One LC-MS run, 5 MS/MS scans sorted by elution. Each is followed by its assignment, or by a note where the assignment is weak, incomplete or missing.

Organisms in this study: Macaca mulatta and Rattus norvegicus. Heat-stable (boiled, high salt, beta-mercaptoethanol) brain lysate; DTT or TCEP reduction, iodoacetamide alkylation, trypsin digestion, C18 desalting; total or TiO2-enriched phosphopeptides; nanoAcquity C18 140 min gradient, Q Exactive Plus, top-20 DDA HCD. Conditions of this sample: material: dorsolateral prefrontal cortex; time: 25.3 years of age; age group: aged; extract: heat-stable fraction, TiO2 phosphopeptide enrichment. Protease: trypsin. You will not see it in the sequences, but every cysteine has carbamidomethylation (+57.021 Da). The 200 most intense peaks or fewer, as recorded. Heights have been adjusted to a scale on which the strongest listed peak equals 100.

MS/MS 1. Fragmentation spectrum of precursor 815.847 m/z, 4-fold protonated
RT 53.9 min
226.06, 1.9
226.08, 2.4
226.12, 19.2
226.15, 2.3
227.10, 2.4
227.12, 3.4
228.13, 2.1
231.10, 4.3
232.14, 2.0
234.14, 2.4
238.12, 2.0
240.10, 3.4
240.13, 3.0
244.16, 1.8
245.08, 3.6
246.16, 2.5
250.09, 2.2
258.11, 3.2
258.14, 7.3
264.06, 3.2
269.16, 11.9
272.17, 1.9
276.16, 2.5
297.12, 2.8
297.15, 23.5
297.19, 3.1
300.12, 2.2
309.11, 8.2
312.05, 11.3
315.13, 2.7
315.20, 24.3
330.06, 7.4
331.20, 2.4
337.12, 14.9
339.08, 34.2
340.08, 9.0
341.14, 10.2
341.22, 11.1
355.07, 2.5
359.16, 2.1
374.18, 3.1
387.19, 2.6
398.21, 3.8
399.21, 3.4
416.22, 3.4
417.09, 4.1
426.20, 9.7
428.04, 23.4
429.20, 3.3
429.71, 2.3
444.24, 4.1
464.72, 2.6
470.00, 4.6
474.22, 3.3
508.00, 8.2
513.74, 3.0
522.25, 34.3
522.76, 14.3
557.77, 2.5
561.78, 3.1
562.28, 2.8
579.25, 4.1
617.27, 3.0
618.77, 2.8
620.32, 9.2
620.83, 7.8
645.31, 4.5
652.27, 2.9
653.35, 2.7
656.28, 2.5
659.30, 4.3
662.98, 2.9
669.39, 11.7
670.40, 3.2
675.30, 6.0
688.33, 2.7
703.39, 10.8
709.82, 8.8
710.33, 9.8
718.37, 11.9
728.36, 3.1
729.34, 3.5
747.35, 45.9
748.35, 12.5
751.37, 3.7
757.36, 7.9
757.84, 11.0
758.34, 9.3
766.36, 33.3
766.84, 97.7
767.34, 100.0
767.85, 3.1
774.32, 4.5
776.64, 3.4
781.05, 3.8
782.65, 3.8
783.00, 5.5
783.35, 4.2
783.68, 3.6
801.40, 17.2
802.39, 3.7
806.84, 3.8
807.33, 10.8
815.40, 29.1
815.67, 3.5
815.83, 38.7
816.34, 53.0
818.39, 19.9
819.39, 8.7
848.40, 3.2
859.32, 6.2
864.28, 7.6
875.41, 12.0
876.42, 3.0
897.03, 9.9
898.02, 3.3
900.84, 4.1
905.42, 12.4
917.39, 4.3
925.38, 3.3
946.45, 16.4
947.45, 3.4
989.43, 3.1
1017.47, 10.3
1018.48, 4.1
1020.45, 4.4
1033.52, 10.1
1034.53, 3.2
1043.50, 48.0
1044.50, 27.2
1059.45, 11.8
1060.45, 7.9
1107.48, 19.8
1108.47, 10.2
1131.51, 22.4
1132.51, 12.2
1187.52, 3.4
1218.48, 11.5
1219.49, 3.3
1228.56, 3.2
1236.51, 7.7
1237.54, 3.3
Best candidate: AGET[Phospho]PS[Phospho]EEKKGEGDAATEQAAPQAPASSEEK, probability 75%; else AGET[Phospho]PSEEKKGEGDAAT[Phospho]EQAAPQAPASSEEK, probability 10%
The peaks do not settle the modification site.
Labelled peaks for the leading candidate:
240.10 → b3-H2O
240.13 → internal AAP
258.11 → b3
258.14 → y2-H2O
276.16 → y2
297.15 → internal APQ
315.13 → internal GDAA
341.14 → b4-H3PO4
359.16 → internal TEQ
374.18 → y7++
387.19 → y3-H2O
464.72 → y9-H2O++
474.22 → y4-H2O
513.74 → y10-NH3++
522.25 → y10++
522.76 → y10++ iso1
557.77 → y11++
579.25 → y5
729.34 → y7-H2O
747.35 → y7
748.35 → y7 iso1
818.39 → y8
819.39 → y8 iso1
859.32 → b16++
900.84 → b17-H2O++
925.38 → b18-H3PO4++
946.45 → y9
947.45 → y9 iso1
1043.50 → y10
1044.50 → y10 iso1

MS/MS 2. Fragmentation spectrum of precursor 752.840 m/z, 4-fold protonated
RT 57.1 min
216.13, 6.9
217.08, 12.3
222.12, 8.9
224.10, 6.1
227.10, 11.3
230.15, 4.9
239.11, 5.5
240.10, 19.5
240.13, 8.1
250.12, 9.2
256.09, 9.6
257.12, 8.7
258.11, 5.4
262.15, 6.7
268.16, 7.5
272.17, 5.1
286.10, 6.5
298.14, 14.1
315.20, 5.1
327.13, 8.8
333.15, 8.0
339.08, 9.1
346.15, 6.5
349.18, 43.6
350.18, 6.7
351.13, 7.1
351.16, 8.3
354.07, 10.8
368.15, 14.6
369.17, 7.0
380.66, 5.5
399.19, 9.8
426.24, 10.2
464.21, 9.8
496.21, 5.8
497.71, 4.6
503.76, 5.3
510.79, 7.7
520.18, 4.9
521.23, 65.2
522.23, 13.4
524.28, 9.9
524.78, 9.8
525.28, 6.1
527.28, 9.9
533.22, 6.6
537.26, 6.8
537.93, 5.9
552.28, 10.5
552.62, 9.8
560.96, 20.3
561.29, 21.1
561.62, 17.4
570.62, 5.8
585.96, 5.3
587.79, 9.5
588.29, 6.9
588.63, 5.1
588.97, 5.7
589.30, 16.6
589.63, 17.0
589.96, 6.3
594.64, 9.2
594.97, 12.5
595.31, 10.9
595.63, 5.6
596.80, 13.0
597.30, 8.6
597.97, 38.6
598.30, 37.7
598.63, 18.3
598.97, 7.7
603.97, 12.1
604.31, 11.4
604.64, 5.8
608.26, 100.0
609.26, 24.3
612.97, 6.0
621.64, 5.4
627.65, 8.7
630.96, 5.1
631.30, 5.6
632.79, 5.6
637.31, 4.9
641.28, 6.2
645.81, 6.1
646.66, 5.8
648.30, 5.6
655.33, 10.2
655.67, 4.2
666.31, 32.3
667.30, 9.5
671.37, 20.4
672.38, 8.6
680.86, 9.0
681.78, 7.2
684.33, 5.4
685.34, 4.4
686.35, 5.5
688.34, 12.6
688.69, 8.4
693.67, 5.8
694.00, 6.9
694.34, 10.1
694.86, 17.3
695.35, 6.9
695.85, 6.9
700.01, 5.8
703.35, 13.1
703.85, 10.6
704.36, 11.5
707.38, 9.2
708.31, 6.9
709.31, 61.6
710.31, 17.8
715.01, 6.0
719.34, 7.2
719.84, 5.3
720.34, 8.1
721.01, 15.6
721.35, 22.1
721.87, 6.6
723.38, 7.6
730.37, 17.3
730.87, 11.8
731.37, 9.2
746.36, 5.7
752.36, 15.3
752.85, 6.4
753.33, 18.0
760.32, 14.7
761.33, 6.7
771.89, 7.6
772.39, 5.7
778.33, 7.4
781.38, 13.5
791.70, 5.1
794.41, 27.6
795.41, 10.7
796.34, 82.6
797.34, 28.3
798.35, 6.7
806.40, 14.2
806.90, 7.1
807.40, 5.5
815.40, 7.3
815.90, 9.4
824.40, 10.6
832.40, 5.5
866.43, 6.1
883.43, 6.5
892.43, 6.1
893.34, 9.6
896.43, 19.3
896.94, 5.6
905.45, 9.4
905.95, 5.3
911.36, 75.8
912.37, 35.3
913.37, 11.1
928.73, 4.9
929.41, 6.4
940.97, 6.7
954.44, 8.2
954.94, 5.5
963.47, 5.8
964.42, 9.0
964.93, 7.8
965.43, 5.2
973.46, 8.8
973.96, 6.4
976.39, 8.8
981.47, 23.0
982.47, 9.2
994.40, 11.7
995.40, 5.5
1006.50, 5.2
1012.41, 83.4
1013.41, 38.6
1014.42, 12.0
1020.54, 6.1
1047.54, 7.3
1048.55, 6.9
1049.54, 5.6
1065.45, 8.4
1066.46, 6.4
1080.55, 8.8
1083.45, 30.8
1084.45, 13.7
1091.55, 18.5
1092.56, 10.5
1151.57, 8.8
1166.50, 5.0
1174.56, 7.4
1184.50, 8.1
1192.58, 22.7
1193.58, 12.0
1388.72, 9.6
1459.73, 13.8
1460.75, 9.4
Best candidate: [Gln->pyro-Glu]-QEKPAEKPAETPVATS[Phospho]PTATDSTSGDSSR, probability 65%; else [Gln->pyro-Glu]-QEKPAEKPAETPVAT[Phospho]SPTATDSTSGDSSR, probability 35%
The peaks do not settle the modification site.
Species: Macaca mulatta
Labelled peaks for the leading candidate:
217.08 → internal TD
262.15 → y2
268.16 → internal PVA
298.14 → internal PAE
346.15 → y7-H2O++
349.18 → y3
350.18 → y3 iso1
351.16 → b3-H2O
369.17 → b3
399.19 → internal PAET
464.21 → y4
497.71 → y10-H2O++
521.23 → y5
522.23 → y5 iso1
533.22 → y11-H2O++
537.26 → b5
587.79 → b11-H2O++
588.29 → b11-H2O++ iso1
595.31 → internal PAETPV
596.80 → b11++
597.30 → b11++ iso1
608.26 → y6
609.26 → y6 iso1
641.28 → y13++
648.30 → b6-H2O
666.31 → b6
709.31 → y7
710.31 → y7 iso1
730.37 → b14++
730.87 → b14++ iso1
731.37 → b14++ iso2
771.89 → b15-H2O++
772.39 → b15-H2O++ iso1
778.33 → y8-H2O
794.41 → b7
795.41 → b7 iso1
796.34 → y8
797.34 → y8 iso1
798.35 → y8 iso2
815.40 → b16-H3PO4++
815.90 → b16-H3PO4++ iso1
911.36 → y9
912.37 → y9 iso1
913.37 → y9 iso2
954.44 → b18-H2O++
954.94 → b18-H2O++ iso1
994.40 → y10-H2O
1012.41 → y10
1013.41 → y10 iso1
1014.42 → y10 iso2
1065.45 → y11-H2O
1066.46 → y11-H2O iso1
1083.45 → y11
1084.45 → y11 iso1
1174.56 → b11-H2O
1184.50 → y12
1192.58 → b11
1193.58 → b11 iso1
1459.73 → b14
1460.75 → b14 iso1

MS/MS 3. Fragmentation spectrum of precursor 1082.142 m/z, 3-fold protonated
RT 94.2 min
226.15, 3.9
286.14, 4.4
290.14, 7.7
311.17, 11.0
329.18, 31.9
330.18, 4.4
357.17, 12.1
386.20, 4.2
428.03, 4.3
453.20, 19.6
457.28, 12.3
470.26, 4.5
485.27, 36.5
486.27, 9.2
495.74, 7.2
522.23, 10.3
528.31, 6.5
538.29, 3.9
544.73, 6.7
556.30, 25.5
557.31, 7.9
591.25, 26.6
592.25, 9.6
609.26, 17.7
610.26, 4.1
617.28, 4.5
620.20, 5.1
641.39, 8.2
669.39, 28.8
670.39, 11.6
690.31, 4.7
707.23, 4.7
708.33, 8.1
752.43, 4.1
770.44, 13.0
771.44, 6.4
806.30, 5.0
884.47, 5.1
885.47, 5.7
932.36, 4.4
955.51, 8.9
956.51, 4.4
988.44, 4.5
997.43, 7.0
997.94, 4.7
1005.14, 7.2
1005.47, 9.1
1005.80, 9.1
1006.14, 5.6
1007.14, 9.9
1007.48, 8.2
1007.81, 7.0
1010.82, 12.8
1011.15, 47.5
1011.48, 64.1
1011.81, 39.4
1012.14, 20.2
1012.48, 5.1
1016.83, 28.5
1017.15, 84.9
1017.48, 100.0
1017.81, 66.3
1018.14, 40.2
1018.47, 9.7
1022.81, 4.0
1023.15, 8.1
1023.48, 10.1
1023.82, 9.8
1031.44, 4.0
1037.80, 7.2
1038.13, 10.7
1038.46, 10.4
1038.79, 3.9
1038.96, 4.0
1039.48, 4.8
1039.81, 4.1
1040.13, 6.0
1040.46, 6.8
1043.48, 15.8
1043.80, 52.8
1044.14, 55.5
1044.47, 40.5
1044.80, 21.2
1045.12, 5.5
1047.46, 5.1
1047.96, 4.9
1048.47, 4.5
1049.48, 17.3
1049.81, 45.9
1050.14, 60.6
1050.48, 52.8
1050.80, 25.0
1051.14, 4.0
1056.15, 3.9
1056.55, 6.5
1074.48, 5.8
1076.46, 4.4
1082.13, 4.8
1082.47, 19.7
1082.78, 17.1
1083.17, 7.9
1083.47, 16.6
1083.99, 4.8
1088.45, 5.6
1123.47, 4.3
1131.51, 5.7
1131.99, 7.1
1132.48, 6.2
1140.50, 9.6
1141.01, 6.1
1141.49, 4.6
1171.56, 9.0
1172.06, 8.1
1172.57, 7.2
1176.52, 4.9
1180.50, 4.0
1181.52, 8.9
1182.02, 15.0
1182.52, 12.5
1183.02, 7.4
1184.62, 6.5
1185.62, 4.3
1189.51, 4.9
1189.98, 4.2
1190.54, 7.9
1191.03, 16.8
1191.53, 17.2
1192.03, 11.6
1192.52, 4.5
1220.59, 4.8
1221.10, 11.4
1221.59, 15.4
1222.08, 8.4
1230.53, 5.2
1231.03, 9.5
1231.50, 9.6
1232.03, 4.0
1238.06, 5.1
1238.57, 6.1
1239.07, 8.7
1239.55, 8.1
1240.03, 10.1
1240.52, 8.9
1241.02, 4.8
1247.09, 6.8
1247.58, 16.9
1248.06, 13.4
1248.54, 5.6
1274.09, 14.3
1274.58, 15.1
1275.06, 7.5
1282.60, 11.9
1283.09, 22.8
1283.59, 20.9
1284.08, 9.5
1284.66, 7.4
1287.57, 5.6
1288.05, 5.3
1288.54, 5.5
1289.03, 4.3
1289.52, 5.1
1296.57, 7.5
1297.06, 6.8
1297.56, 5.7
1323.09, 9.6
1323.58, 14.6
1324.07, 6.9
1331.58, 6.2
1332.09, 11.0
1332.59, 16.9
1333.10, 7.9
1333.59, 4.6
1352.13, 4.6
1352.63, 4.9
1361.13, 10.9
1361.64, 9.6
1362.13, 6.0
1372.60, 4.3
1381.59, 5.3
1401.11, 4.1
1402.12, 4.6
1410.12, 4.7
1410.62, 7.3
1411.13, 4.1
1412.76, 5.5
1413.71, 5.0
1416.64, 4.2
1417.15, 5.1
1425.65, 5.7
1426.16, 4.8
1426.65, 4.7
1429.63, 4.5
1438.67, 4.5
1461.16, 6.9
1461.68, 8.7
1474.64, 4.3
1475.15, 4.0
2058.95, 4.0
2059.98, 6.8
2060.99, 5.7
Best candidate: KAEGVALTNATGAVESTSQAGDRGS[Phospho]VSS[Phospho]YDR, probability 90%
Modifications: phosphorylation on S25 and phosphorylation on S28
Molecular formula: C125H208N40O57P2
Cleavages seen: 14 of 30
Species: Macaca mulatta
Order not shown by the fragments: K1-E3, T11-A13, V14-S25, D30-R31
Labelled peaks:
286.14 → internal EGV
290.14 → y2
311.17 → b3-H2O
329.18 → b3
330.18 → b3 iso1
357.17 → internal AEGV
386.20 → b4
453.20 → y3
457.28 → a5
485.27 → b5
486.27 → b5 iso1
522.23 → y4-H3PO4
528.31 → a6
538.29 → b6-H2O
544.73 → y9-H3PO4++
556.30 → b6
557.31 → b6 iso1
609.26 → y5-H3PO4
610.26 → y5-H3PO4 iso1
620.20 → y4
641.39 → a7
669.39 → b7
670.39 → b7 iso1
707.23 → y5
708.33 → y6-H3PO4
752.43 → b8-H2O
770.44 → b8
771.44 → b8 iso1
806.30 → y6
884.47 → b9
885.47 → b9 iso1
955.51 → b10
956.51 → b10 iso1
1049.48 → p-H3PO4+++
1049.81 → p-H3PO4+++ iso1
1050.14 → p-H3PO4+++ iso2
1050.48 → p-H3PO4+++ iso3
1076.46 → p-NH3+++
1082.13 → p+++
1088.45 → y9-H3PO4
1184.62 → b13
1185.62 → b13 iso1
1220.59 → b26-H3PO4++
1221.10 → b26-H3PO4++ iso1
1221.59 → b26-H3PO4++ iso2
1331.58 → y26-H3PO4++

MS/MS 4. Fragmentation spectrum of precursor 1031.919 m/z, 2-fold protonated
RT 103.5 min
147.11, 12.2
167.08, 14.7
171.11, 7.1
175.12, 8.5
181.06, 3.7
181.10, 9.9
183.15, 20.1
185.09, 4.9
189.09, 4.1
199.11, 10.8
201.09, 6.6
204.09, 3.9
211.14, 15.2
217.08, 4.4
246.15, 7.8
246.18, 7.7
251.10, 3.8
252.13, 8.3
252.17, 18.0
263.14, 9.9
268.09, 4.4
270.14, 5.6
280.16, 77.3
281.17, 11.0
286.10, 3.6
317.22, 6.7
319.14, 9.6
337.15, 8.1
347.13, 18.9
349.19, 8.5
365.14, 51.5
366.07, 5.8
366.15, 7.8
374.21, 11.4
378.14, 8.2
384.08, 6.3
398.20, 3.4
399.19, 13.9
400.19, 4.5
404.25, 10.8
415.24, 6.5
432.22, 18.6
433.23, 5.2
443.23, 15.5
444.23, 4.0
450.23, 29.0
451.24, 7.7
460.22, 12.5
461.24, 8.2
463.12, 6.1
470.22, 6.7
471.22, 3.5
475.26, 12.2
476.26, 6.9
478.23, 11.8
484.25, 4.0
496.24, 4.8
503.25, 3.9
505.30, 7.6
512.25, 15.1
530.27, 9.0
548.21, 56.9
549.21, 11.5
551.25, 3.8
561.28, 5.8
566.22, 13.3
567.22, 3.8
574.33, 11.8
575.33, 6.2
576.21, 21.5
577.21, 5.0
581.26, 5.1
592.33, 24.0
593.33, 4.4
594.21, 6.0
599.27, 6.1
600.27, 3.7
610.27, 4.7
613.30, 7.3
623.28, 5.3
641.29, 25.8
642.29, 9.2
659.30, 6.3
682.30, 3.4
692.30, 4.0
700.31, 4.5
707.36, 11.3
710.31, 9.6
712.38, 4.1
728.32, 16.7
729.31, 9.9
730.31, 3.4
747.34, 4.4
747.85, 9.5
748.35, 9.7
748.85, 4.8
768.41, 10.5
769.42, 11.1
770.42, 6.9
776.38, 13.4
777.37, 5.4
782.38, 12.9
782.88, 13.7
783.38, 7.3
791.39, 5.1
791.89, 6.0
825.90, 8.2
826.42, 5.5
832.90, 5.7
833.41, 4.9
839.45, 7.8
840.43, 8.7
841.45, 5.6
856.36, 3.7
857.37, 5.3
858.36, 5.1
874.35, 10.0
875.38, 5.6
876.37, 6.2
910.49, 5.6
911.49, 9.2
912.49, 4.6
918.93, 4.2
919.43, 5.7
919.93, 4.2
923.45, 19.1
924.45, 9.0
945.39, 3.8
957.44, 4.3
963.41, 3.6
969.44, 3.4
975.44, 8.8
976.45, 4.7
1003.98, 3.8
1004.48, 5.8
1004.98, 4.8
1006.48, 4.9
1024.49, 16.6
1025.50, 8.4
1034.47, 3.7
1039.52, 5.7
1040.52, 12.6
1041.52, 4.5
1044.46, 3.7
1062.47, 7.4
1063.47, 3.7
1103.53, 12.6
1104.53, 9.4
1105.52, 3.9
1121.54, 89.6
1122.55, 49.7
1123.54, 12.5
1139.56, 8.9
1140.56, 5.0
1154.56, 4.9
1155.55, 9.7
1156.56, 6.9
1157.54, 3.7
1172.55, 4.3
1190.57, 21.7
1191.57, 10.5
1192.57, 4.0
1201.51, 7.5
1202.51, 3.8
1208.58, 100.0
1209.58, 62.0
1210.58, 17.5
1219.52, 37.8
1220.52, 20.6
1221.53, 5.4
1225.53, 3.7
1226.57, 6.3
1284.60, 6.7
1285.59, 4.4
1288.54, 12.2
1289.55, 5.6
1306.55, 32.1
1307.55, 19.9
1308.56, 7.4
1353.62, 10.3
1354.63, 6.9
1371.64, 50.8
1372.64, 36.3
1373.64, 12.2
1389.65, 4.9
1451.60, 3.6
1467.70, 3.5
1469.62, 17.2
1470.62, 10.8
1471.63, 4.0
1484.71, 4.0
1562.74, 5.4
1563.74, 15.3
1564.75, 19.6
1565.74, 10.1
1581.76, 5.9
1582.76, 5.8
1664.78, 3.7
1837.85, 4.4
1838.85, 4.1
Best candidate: ESS[Phospho]PLYSPTFS[Phospho]DSTSAVK, probability 70%; else ES[Phospho]SPLYSPTFS[Phospho]DSTSAVK, probability 30%
The peaks do not settle the modification site.
Labelled peaks for the leading candidate:
147.11 → y1
189.09 → a2
217.08 → b2
246.18 → y2
286.10 → b3-H3PO4
317.22 → y3
366.07 → b3-H2O
374.21 → internal PLY
378.14 → internal S[Phospho]PL
384.08 → b3
404.25 → y4
461.24 → internal PLYS
463.12 → b4-H2O
496.24 → b5-H3PO4
505.30 → y5
561.28 → y11-H3PO4++
566.22 → a5
567.22 → a5 iso1
576.21 → b5-H2O
577.21 → b5-H2O iso1
592.33 → y6
593.33 → y6 iso1
594.21 → b5
610.27 → y11++
659.30 → b6-H3PO4
707.36 → y7
776.38 → y8-H3PO4
791.39 → y15-H3PO4++
791.89 → y15-H3PO4++ iso1
874.35 → y8
923.45 → y9-H3PO4
924.45 → y9-H3PO4 iso1
1024.49 → y10-H3PO4
1025.50 → y10-H3PO4 iso1
1121.54 → y11-H3PO4
1122.55 → y11-H3PO4 iso1
1201.51 → y11-H2O
1202.51 → y11-H2O iso1
1208.58 → y12-H3PO4
1209.58 → y12-H3PO4 iso1
1210.58 → y12-H3PO4 iso2
1219.52 → y11
1220.52 → y11 iso1
1221.53 → y11 iso2
1288.54 → y12-H2O
1289.55 → y12-H2O iso1
1306.55 → y12
1307.55 → y12 iso1
1308.56 → y12 iso2
1371.64 → y13-H3PO4
1372.64 → y13-H3PO4 iso1
1373.64 → y13-H3PO4 iso2
1451.60 → y13-H2O
1469.62 → y13
1470.62 → y13 iso1
1471.63 → y13 iso2
1484.71 → y14-H3PO4

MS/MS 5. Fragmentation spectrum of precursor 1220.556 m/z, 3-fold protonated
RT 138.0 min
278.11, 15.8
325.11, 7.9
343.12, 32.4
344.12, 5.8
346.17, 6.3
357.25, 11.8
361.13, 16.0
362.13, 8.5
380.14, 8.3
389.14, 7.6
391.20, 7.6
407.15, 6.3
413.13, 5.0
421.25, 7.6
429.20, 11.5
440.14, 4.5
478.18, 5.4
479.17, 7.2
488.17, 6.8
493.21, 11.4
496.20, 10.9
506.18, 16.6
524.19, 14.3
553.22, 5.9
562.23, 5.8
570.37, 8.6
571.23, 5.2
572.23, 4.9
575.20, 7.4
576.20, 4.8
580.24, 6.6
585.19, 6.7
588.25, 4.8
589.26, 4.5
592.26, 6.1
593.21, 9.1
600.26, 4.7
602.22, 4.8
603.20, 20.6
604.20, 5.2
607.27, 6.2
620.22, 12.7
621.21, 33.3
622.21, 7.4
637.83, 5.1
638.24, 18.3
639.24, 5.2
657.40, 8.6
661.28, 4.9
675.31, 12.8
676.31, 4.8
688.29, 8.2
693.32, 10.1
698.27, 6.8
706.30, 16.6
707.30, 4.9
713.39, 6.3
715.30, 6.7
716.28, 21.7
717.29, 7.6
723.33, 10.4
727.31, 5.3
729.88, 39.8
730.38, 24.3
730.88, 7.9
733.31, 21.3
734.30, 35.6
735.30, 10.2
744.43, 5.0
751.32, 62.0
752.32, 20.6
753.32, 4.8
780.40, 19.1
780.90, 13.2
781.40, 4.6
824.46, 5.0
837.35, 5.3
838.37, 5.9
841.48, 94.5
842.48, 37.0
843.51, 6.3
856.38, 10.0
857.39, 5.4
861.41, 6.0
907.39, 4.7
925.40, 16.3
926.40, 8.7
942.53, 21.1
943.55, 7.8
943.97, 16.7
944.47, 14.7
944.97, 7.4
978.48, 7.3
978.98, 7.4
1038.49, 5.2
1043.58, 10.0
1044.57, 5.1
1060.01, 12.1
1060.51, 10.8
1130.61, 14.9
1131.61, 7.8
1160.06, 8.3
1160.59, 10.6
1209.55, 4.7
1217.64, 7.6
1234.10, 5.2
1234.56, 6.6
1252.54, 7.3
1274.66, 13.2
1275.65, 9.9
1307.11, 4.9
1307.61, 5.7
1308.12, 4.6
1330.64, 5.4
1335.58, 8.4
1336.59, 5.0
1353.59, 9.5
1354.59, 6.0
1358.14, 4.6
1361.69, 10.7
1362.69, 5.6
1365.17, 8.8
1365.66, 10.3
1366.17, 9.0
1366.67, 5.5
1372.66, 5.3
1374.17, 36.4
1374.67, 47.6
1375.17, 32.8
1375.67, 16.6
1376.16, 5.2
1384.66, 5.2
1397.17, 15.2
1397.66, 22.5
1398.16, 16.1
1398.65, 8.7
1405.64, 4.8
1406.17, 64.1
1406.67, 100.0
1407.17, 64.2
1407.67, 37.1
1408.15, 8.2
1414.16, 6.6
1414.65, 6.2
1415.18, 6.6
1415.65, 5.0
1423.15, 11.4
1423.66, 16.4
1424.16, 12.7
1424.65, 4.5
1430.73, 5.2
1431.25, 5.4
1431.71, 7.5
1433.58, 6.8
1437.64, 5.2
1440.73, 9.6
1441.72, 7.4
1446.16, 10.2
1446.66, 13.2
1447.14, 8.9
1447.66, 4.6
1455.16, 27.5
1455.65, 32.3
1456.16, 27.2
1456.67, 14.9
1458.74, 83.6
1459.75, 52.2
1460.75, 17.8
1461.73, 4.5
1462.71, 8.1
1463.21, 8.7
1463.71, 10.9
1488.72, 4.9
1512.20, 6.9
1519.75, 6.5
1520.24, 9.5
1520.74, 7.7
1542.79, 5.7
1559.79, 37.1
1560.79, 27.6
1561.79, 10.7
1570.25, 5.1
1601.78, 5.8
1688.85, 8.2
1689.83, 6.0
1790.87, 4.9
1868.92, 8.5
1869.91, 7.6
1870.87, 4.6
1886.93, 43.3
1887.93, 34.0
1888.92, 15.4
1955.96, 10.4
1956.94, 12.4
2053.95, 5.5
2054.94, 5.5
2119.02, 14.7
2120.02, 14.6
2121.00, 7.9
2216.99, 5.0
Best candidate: SGSEYNLPTFM[Oxidation]SLYS[Phospho]PTETPSGSSTTPSSGRPLK, probability 99%
Modifications: oxidation on M11 and phosphorylation on S15
Molecular formula: C154H240N39O60PS
Cleavages seen: 20 of 33
Order not shown by the fragments: S1-E4, P8-L13, Y14-S15, P16-T17, G30-R31, P32-K34
Labelled peaks:
278.11 → internal YN
343.12 → b4-H2O
344.12 → b4-H2O iso1
346.17 → internal PTF
357.25 → y3
361.13 → b4
362.13 → internal SEY-H2O
380.14 → internal SEY
389.14 → internal EYN-H2O
391.20 → internal YNL
407.15 → internal EYN
421.25 → y8++
429.20 → internal PTET
493.21 → internal PTFM[Oxidation]
496.20 → a5
506.18 → b5-H2O
524.19 → b5
570.37 → y5
580.24 → internal PTFM[Oxidation]S
620.22 → b6-H2O
621.21 → b6-NH3
622.21 → b6-NH3 iso1
637.83 → y13++
638.24 → b6
639.24 → b6 iso1
657.40 → y6
693.32 → internal PTFM[Oxidation]SL
723.33 → a7
729.88 → y15++
730.38 → y15++ iso1
730.88 → y15++ iso2
733.31 → b7-H2O
734.30 → b7-NH3
735.30 → b7-NH3 iso1
744.43 → y7
751.32 → b7
752.32 → b7 iso1
780.40 → y16++
780.90 → y16++ iso1
781.40 → y16++ iso2
824.46 → y8-NH3
841.48 → y8
842.48 → y8 iso1
942.53 → y9
943.97 → y19++
944.47 → y19++ iso1
944.97 → y19++ iso2
978.48 → y20-H3PO4++
978.98 → y20-H3PO4++ iso1
1043.58 → y10
1060.01 → y21-H3PO4++
1060.51 → y21-H3PO4++ iso1
1130.61 → y11
1131.61 → y11 iso1
1217.64 → y12
1274.66 → y13
1307.11 → y25-H3PO4++
1307.61 → y25-H3PO4++ iso1
1308.12 → y25-H3PO4++ iso2
1361.69 → y14
1362.69 → y14 iso1
1406.17 → y27-H3PO4++
1406.67 → y27-H3PO4++ iso1
1407.17 → y27-H3PO4++ iso2
1407.67 → y27-H3PO4++ iso3
1423.15 → y27-CH4SO++
1423.66 → y27-CH4SO++ iso1
1424.16 → y27-CH4SO++ iso2
1424.65 → y27-CH4SO++ iso3
1440.73 → y15-H2O
1441.72 → y15-H2O iso1
1446.16 → y27-H2O++
1446.66 → y27-H2O++ iso1
1455.16 → y27++
1455.65 → y27++ iso1
1456.16 → y27++ iso2
1456.67 → y27++ iso3
1458.74 → y15
1459.75 → y15 iso1
1460.75 → y15 iso2
1462.71 → y28-H3PO4++
1463.21 → y28-H3PO4++ iso1
1463.71 → y28-H3PO4++ iso2
1559.79 → y16
1560.79 → y16 iso1
1561.79 → y16 iso2
1688.85 → y17
1868.92 → y19-H2O
1869.91 → y19-H2O iso1
1886.93 → y19
1887.93 → y19 iso1
1888.92 → y19 iso2
1955.96 → y20-H3PO4
2119.02 → y21-H3PO4
2120.02 → y21-H3PO4 iso1
2216.99 → y21